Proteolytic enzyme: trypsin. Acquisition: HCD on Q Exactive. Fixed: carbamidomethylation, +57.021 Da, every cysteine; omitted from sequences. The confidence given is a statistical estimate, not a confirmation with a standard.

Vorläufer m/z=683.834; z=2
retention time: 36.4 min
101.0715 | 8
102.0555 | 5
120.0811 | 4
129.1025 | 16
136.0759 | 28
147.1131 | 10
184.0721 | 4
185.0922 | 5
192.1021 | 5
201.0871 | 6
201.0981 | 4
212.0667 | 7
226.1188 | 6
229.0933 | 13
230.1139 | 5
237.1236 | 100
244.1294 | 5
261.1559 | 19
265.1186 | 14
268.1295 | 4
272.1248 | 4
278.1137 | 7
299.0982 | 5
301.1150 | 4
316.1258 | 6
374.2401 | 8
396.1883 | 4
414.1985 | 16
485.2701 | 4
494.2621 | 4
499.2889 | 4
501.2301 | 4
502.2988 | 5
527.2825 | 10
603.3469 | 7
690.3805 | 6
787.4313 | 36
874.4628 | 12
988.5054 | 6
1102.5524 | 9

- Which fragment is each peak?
  147.11 (y1 +K), 261.16 (y2 +N), 374.24 (y3 +I), 502.30 (y4 +Q), 603.35 (y5 +T), 690.38 (y6 +S), 787.43 (y7 +P), 874.46 (y8 +S), 988.51 (y9 +N), 1102.55 (y10 +N), 265.12 (b2 +TY), 129.10 (y1-H2O), 244.13 (y2-NH3), 485.27 (y4-NH3), 237.12 (a2), 185.09 (internal-SP), 201.10 (internal-NN-CO), 229.09 (internal-NN), 230.11 (internal-TQ), 272.12 (internal-SPS), 278.11 (internal-YN), 316.13 (internal-NNS), 414.20 (internal-PSTQ), 527.28 (internal-PSTQI), 101.07 (imm Q), 136.08 (imm Y)

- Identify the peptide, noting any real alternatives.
  TYNNSPSTQINK - high

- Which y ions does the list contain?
  y1, y2, y3, y4, y5, y6, y7, y8, y9 and y10.

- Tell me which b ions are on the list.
  b2.

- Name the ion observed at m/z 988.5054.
  m/z 988.5054 is labelled y9, which refers to the last 9 residues (NSPSTQINK), charge 1+.